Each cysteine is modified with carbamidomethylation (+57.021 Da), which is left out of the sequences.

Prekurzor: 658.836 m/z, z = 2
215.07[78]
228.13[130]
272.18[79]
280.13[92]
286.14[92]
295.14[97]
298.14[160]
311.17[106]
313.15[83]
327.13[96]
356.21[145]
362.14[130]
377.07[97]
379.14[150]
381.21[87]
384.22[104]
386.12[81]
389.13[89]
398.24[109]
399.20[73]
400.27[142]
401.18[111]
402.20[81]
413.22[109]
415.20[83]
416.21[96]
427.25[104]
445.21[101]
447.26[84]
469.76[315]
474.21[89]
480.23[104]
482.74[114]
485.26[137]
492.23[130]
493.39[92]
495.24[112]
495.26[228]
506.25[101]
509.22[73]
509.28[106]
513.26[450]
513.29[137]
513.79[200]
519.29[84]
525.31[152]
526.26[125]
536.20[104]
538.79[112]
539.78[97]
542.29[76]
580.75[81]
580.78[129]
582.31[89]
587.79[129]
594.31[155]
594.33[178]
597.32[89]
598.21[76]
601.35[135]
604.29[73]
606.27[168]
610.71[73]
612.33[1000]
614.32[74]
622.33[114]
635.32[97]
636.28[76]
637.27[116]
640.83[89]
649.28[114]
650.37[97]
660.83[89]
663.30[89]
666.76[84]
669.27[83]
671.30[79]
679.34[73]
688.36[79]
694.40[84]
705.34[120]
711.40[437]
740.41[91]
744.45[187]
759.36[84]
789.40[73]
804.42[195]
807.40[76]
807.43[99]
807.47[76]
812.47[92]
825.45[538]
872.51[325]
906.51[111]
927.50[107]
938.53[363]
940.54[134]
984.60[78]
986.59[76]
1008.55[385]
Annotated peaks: y4 at 379.14, y5 +L at 492.23, y6 +N at 606.27, y7 +V at 705.34, y8 +V at 804.42, b3 +SPQ at 313.15, b5 +SI at 513.26, b6 +V at 612.33, b7 +V at 711.40, b8 +N at 825.45, b9 +L at 938.53, y5-H2O at 474.21, b3-H2O at 295.14, b5-H2O at 495.26, b6-H2O at 594.33, b8-H2O at 807.43, b10-NH3 at 1008.55, internal NLSS at 402.20
Proposed sequence: SPQSIVVNLSSGE (99%)
Molecular formula: C55H93N15O22; Matched intensity: 35%; Protein match: Regulatory protein VirG (CCNA_01240, A0A0H3C6V8); Position in protein: 168-180; Species: Caulobacter vibrioides; Neutral mass: 1315.657 Da; Specificity: one end was not made by the enzyme; Stretches of unproven order: S1-Q3, S4-I5, S10-E13

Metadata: This one is from Caulobacter vibrioides NA1000. Conditions of this sample: strain: NA1000; medium: PYE. Proteins were digested with trypsin. MS used: timsTOF Pro.